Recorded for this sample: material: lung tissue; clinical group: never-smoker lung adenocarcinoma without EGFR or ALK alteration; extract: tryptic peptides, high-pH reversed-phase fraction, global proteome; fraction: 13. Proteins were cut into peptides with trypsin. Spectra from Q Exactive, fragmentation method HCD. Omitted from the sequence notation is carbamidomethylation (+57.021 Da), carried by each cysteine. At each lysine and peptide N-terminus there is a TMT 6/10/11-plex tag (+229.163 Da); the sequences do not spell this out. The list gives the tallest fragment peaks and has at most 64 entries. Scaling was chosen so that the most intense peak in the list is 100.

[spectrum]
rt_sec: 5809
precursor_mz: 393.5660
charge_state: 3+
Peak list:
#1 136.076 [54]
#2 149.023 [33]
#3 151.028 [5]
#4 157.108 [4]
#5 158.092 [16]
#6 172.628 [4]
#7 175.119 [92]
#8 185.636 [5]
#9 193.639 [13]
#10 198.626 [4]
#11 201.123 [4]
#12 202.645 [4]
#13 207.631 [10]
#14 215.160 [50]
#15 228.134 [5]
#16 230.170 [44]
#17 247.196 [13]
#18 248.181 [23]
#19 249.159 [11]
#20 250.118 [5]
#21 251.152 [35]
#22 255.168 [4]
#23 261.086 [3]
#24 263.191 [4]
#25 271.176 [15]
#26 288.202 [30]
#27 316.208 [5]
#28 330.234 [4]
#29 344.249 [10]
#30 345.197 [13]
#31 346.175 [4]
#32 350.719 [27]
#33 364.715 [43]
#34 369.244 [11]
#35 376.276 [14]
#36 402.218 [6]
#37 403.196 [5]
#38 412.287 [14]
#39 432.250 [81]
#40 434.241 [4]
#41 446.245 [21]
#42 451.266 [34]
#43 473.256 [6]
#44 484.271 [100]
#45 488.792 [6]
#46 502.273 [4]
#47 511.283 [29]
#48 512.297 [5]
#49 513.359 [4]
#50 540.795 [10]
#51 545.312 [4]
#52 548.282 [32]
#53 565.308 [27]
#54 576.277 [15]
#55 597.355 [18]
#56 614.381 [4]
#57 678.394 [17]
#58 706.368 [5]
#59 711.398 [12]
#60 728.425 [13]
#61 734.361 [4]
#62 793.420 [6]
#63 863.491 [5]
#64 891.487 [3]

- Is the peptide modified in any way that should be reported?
  The answer is no.

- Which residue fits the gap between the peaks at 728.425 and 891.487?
  They sit 163.062 apart, and that matches tyrosine (Y) (residue mass 163.063).

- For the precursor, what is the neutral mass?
  Subtract 1.00728 from the m/z and multiply the result by 3: 1177.676 Da.

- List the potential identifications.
  RDLNYIR (0.99)

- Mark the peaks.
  [(136.076, "imm(Y)"), (157.108, "y1-H2O"), (158.092, "y1-NH3"), (175.119, "y1"), (193.639, "b1++"), (228.134, "LN internal"), (230.170, "cleaved tag"), (251.152, "b2++"), (271.176, "y2-NH3"), (288.202, "y2"), (364.715, "b4++"), (434.241, "y3-NH3"), (446.245, "b5++"), (451.266, "y3"), (484.271, "b2-NH3"), (548.282, "y4-NH3"), (565.308, "y4"), (597.355, "b3-NH3"), (614.381, "b3"), (678.394, "y5"), (711.398, "b4-NH3"), (728.425, "b4"), (793.420, "y6"), (863.491, "a5"), (891.487, "b5")]

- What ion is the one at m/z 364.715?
  The ion b4++ accounts for m/z 364.715: the first 4 residues (RDLN), charge 2+.

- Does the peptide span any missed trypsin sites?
  1, namely after R1.